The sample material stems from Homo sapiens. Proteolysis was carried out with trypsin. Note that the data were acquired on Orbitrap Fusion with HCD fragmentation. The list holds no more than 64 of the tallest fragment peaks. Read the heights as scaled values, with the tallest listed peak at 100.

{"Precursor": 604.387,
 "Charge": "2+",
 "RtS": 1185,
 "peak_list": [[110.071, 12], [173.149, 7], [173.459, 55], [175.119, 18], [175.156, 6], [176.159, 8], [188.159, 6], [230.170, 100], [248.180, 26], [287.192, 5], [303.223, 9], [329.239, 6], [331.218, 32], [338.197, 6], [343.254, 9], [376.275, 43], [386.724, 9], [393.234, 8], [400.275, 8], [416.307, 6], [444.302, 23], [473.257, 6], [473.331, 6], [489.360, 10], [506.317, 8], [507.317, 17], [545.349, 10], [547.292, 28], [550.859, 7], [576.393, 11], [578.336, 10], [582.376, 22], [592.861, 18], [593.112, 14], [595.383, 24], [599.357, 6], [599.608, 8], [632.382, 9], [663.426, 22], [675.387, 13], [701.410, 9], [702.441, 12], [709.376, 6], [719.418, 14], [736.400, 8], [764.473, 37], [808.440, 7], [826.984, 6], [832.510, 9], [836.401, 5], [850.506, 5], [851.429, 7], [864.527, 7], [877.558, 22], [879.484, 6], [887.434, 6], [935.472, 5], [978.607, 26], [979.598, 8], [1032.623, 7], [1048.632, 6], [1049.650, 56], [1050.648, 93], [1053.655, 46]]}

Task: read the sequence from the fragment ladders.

Neutral mass 1206.759 Da (precursor m/z 604.387, 2+).

y ladder (C-terminus first), start = water + proton (19.018):
y1 376.275: +357.257 = K(+229.16)
y2 489.360: +113.085 = L/I
y3 576.393: +87.033 = S
y4 663.426: +87.033 = S
y5 764.473: +101.047 = T
y6 877.558: +113.085 = L/I
Delta (MH+ - last y): 330.21 = T with the terminal +229.16

b ions, from the N-terminus, starting at a proton (1.007):
b1 331.218: +330.211 = T with the terminal +229.16
b2 444.302: +113.084 = L/I
b3 545.349: +101.047 = T
b4 632.382: +87.033 = S
b5 719.418: +87.036 = S
Last b ion to whole peptide (MH+, less water): 470.34 = a gap that could be K(+229.16) + L/I

Match: [+229.1629]-TITSSLK[+229.1629], calculated mass 1206.759 Da. The steps do not tell L from I, so the letters chosen there are not shown by the ladders.

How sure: near certain
Matched peaks: {"whole tag": 230.170, "y1": 376.275, "y5": 764.473, "b1": 331.218, "parent-H2O²⁺": 595.383, "b2": 444.302, "y4": 663.426, "y6": 877.558, "b5": 719.418, "y3": 576.393, "y2": 489.360, "b3": 545.349, "b5-H2O": 701.410, "b4": 632.382, "a1": 303.223, "a2": 416.307}